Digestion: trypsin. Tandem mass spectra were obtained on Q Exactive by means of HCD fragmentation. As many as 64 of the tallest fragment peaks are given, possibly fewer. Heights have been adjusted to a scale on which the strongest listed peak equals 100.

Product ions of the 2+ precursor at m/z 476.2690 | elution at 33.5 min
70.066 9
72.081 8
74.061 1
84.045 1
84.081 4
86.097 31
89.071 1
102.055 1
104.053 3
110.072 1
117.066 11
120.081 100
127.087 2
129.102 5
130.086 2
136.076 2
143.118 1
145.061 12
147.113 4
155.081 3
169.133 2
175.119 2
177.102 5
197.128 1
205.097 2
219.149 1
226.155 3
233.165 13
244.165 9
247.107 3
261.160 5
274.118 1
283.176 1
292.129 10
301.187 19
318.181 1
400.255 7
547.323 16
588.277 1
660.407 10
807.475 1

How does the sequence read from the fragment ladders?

Precursor record: m/z 476.2690 | charge 2+ | neutral mass 950.523 Da.

y ions in order from the C-terminus, measured from water plus a proton (19.018):
y1 147.113: +128.095 = K
y2 244.165: +97.052 = P
y3 301.187: +57.022 = G
y4 400.255: +99.068 = V
y5 547.323: +147.068 = F
y6 660.407: +113.084 = L/I
y7 807.475: +147.068 = F
Step from the final y ion to the whole peptide (MH+): 144.06 = a gap that may be G + S (this step gives no order)

With a proton (1.007) as the starting point, the b ladder from the N-terminus reads:
b2 145.061: +144.054 = a gap that may be G + S (this step gives no order)
b3 292.129: +147.068 = F

Together the steps give [144.054 Da]FLFVGPK, with each open stretch written as its mass. L = Leu or Ile.

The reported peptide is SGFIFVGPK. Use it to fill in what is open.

The gap of 144.054 is SG, calculated 144.053.
The whole peptide comes to 950.523 Da, against 950.523 measured.

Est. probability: 0.99
Identified fragments:
120.08	immonium F
86.10	immonium L/I
301.19	y3
547.32	y5
233.17	int FI-CO
145.06	b2
117.07	a2
292.13	b3
660.41	y6
244.17	y2
70.07	immonium P
72.08	immonium V
400.26	y4
129.10	y1-H2O
177.10	int GF-CO
261.16	int FI
147.11	y1
84.08	immonium K-NH3
155.08	int GP
226.16	y2-H2O
127.09	int GP-CO
130.09	y1-NH3
205.10	int GF
283.18	y3-H2O
274.12	b3-H2O
807.48	y7
318.18	int GFI